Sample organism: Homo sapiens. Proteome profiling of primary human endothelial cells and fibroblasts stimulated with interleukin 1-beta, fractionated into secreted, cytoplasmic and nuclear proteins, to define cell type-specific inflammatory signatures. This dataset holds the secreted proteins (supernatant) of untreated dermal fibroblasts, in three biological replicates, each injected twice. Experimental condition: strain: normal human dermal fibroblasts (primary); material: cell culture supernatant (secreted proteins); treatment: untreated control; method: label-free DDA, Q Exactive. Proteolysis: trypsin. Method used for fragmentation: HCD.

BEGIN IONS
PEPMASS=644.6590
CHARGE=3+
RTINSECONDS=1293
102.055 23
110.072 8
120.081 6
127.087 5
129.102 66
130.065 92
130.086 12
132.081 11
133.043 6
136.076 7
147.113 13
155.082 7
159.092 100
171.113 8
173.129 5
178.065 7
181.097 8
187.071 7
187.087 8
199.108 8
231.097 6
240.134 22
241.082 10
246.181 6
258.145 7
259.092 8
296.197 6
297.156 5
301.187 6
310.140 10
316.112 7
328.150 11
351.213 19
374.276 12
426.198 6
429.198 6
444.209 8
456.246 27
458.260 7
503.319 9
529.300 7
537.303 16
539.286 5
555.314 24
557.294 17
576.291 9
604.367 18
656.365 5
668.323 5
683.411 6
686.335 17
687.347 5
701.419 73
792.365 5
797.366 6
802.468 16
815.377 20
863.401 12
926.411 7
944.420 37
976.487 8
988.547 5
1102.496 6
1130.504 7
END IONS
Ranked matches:
1. KGEELEEEWTPTEKVK: 0.99
Elemental formula: C85H134N20O31
Calculated mass: 1930.9524 Da
Intensity explained: 75%
Observed mass: 1930.955 Da
Order taken from the database: K1-E4
Identified fragments: 102.06 imm(E); 129.10 y1-H2O; 130.09 y1-NH3; 147.11 y1; 159.09 imm(W); 171.11 internal TP-CO; 181.10 internal TP-H2O; 187.07 internal GE; 199.11 internal TP; 231.10 internal TE; 240.13 internal EK-H2O; 241.08 internal EE-H2O; 246.18 y2; 258.15 internal EK; 259.09 internal EE; 297.16 b3-H2O; 310.14 internal PTE-H2O; 316.11 internal GEE; 328.15 internal PTE; 351.21 y6 2+; 374.28 y3; 426.20 b4-H2O; 429.20 internal GEEL; 444.21 b4; 456.25 internal PTEK; 458.26 internal TEKV; 503.32 y4; 529.30 a5; 539.29 b5-H2O; 555.31 internal PTEKV; 557.29 b5; 604.37 y5; 668.32 b6-H2O; 683.41 y6-H2O; 686.34 b6; 701.42 y6; 797.37 b7-H2O; 802.47 y7; 815.38 b7; 926.41 b8-H2O; 944.42 b8; 988.55 y8; 1130.50 b9